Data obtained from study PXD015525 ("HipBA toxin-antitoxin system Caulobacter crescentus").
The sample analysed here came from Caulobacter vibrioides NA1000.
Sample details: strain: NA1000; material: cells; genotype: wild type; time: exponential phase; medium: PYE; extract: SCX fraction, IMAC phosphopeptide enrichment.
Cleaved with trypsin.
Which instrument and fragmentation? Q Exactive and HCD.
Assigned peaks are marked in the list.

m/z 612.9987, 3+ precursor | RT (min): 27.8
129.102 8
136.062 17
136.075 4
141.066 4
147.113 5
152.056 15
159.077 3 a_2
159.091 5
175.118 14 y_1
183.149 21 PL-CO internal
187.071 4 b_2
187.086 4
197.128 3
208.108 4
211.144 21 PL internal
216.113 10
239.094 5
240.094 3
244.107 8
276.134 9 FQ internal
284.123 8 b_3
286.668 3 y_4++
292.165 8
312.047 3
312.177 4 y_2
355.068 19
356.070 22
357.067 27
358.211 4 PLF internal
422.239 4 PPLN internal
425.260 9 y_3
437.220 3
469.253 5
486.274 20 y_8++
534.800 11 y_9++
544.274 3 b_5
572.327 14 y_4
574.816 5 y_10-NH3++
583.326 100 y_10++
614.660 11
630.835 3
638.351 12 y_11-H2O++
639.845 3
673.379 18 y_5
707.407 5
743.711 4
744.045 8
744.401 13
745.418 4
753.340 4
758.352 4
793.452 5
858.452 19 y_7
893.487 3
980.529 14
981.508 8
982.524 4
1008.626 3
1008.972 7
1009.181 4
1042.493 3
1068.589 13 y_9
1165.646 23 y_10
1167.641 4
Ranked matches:
1) ADPLFQPPLNATFIHR | 99%
PTMs: none | Calculated mass: 1835.9683 Da | Precursor error: +3.3 ppm | Bonds covered: 12 of 15 | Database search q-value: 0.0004 | Protein: DNA mismatch repair protein MutS (mutS, Q9AC54) | Location: 511-526 | Species: Caulobacter vibrioides | Neutral mass: 1835.974 Da | Order not fixed by the main ion series: A1-D2, L4-F5, N10-A11